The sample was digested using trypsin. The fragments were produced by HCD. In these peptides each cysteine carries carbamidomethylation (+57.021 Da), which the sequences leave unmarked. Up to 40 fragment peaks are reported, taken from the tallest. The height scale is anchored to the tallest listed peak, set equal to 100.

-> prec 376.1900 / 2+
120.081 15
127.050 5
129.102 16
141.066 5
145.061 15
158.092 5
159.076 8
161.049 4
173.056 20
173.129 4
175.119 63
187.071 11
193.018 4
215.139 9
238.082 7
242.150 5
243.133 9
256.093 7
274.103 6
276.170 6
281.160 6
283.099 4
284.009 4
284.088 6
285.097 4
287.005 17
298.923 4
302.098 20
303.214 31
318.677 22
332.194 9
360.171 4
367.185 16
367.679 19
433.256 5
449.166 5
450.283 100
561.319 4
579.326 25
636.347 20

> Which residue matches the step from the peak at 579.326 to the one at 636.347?
Peak-to-peak difference 57.021; matches glycine (G), residue mass 57.021.

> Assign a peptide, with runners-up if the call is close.
N(+0.98)GEFKR - 98%

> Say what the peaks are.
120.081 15 Imm-F
127.050 5 none
129.102 16 none
141.066 5 none
145.061 15 a2
158.092 5 y1-NH3
159.076 8 internal GE-CO
161.049 4 none
173.056 20 b2
173.129 4 none
175.119 63 y1
187.071 11 internal GE
193.018 4 none
215.139 9 none
238.082 7 none
242.150 5 none
243.133 9 none
256.093 7 none
274.103 6 a3
276.170 6 internal FK
281.160 6 y4-H2O^2
283.099 4 none
284.009 4 none
284.088 6 b3-H2O
285.097 4 none
287.005 17 none
298.923 4 none
302.098 20 b3
303.214 31 y2
318.677 22 y5^2
332.194 9 none
360.171 4 none
367.185 16 precursor-H2O^2
367.679 19 precursor-NH3^2
433.256 5 y3-NH3
449.166 5 b4
450.283 100 y3
561.319 4 y4-H2O
579.326 25 y4
636.347 20 y5

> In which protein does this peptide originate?
Ubiquitin-conjugating enzyme E2 G1 (UBE2G1, P62253), residues 150 to 155; it is shared, with other genes numbering 1.

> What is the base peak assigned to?
The peak at m/z 450.283 is assigned to y3, which represents the last 3 residues (FKR), charge 1+.

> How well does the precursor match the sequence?
The expected m/z is 376.1903, making the error -0.8 ppm.

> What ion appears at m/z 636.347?
m/z 636.347 is identified as y5, representing the last 5 residues (GEFKR), charge 1+.